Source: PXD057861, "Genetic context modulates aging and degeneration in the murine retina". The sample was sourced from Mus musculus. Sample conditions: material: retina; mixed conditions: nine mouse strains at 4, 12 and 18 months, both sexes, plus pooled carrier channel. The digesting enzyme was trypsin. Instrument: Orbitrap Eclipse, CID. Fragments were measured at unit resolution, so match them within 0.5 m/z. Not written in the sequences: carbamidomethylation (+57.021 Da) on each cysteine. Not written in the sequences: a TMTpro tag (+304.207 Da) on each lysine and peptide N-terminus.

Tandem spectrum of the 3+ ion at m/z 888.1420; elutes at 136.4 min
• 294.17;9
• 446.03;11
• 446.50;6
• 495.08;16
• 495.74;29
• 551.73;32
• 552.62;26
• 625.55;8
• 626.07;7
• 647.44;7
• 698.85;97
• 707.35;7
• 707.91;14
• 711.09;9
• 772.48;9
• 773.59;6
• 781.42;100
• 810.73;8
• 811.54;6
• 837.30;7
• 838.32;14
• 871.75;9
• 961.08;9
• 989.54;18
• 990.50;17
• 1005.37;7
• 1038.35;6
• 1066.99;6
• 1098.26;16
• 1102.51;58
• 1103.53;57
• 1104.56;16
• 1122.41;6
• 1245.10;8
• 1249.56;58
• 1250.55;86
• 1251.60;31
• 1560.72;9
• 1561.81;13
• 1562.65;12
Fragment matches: y8 (1038.35), y10 (1249.56), y10++ (625.55), y13 (1560.72), y14++ (837.30), b3 (647.44), b6 (989.54), b7 (1102.51), b7++ (551.73), b10++ (707.35), b19++ (1245.10), b10-H2O++ (698.85), b17-H2O++ (1122.41)
Suggested sequence: ENVQDVLPTLPNPDDYFLLR
Assignment confidence: 90%
Elemental formula: C115[13C]7H189N27[15N]2O37 | Mass error: +2.5 ppm | Matched intensity: 37% | Bond coverage: 6 of 19 | Organism: Mus musculus | Neutral mass: 2661.404 Da